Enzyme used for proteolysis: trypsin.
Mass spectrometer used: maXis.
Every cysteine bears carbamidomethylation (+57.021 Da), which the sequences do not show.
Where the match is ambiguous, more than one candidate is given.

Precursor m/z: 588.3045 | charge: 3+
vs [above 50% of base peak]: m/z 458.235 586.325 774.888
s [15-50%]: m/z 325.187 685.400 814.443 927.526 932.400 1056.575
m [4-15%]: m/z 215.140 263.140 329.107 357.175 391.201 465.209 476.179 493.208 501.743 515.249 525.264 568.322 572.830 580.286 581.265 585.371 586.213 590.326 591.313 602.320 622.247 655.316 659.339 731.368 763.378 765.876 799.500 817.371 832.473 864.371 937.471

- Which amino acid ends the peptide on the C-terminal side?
  That is arginine (R).

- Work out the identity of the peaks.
  458.235 -> y4 | 586.325 -> y5 | 685.400 -> y6 | 814.443 -> y7 | 927.526 -> y8 | 1056.575 -> y9 | 602.320 -> y10++ | 659.339 -> y11++ | 731.368 -> y13++ | 774.888 -> y14++ | 215.140 -> b2 | 568.322 -> y5-H2O | 765.876 -> y14-H2O++

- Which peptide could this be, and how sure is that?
  * TLSGSNFEIEVKPADR (confidence 99%)

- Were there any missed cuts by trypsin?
  Zero.

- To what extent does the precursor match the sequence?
  Compared with the calculated m/z (588.3039), the error amounts to +1.1 ppm.